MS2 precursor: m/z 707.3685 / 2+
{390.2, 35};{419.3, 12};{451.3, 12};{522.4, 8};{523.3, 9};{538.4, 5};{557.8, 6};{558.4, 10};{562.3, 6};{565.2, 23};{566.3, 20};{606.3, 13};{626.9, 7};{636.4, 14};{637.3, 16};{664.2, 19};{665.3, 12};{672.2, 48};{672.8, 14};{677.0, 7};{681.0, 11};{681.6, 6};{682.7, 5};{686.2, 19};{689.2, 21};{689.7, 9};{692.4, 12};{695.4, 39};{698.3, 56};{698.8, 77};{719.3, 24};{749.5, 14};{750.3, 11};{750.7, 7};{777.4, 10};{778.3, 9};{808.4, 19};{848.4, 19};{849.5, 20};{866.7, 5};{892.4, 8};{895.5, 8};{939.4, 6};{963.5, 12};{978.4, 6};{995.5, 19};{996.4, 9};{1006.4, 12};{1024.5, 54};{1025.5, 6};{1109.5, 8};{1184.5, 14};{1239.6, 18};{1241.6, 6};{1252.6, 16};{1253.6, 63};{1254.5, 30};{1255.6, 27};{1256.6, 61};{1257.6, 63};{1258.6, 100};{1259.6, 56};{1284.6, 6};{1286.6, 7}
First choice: [+304.2071]-NFELSESGAR, 99%
Molecular formula: C54[13C]7H97N15[15N]2O21 | Calculated monoisotopic mass: 1412.7220 Da | Share of listed intensity explained: 30% | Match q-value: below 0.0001 | Protein: Methionine synthase (KY5_1460c, A0A291Q4M2) | Taxon: Streptomyces formicae | Neutral mass: 1412.722 Da | Residues the ladder does not order: S7-A9
Peaks accounted for: {"390.2": "y4", "419.3": "b1", "538.4": "a2", "566.3": "b2", "606.3": "y6", "695.4": "b3", "698.8": "p-18^2+", "719.3": "y7", "808.4": "b4", "848.4": "y8", "895.5": "b5", "978.4": "y9-17", "995.5": "y9", "996.4": "y9 13C", "1006.4": "b6-18", "1024.5": "b6", "1025.5": "b6 13C", "1239.6": "b9"}

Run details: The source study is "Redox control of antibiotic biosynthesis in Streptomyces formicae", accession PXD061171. Taxon: Streptomyces formicae. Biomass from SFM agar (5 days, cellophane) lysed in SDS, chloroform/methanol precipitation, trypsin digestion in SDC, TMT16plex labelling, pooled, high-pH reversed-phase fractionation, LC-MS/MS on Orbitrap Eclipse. Sample conditions: material: whole-cell biomass; medium: SFM agar; time: 5 days growth. The peptides come from proteins digested with trypsin. These are CID spectra acquired on Orbitrap Eclipse. The fragment scans are low resolution (about ±0.5 m/z).